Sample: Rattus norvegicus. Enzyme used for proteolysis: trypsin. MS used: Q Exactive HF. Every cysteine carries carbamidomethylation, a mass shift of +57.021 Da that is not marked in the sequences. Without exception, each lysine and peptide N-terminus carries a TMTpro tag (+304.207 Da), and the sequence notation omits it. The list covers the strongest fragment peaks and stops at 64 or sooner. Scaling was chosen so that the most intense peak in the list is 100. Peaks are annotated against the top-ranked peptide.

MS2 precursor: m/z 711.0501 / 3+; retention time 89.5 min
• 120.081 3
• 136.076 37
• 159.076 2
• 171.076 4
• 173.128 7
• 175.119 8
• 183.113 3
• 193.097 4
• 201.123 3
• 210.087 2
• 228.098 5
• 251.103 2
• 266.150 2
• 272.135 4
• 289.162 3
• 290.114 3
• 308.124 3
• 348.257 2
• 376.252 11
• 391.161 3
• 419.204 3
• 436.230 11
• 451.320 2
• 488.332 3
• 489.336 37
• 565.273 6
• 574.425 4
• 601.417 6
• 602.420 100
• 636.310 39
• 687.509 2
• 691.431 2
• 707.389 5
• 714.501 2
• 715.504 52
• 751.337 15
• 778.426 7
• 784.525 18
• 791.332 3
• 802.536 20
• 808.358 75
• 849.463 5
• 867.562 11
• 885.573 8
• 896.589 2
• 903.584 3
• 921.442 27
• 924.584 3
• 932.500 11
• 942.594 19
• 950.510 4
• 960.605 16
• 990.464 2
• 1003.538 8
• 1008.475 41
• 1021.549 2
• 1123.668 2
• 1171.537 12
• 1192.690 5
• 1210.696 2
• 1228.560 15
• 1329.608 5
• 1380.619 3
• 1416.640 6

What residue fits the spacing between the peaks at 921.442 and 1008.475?
Peak-to-peak difference 87.033; matches serine (S), residue mass 87.032.

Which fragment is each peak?
* 175.119 = y1 +R
* 289.162 = y2 +N
* 436.230 = y3 +F
* 565.273 = y4 +E
* 636.310 = y5 +A
* 751.337 = y6 +D
* 808.358 = y7 +G
* 921.442 = y8 +L
* 1008.475 = y9 +S
* 1171.537 = y10 +Y
* 1228.560 = y11 +G
* 1329.608 = y12 +T
* 1416.640 = y13 +S
* 376.252 = b1 +A
* 489.336 = b2 +L
* 602.420 = b3 +L
* 715.504 = b4 +I
* 802.536 = b5 +S
* 903.584 = b6 +T
* 960.605 = b7 +G
* 1123.668 = b8 +Y
* 1210.696 = b9 +S
* 272.135 = y2-NH3
* 419.204 = y3-NH3
* 791.332 = y7-NH3
* 990.464 = y9-H2O
* 784.525 = b5-H2O
* 885.573 = b6-H2O
* 942.594 = b7-H2O
* 1192.690 = b9-H2O
* 348.257 = a1
* 574.425 = a3
* 687.509 = a4
* 159.076 = TG internal
* 173.128 = IS-CO internal
* 183.113 = IS-H2O internal
* 201.123 = IS internal
* 251.103 = YS internal
* 290.114 = GYS-H2O internal
* 308.124 = GYS internal
* 391.161 = EFN internal
* 120.081 = imm. F
* 136.076 = imm. Y

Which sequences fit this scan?
ALLISTGYSLGDAEFNR, 99%

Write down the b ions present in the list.
b1, b2, b3, b4, b5, b6, b7, b8 and b9.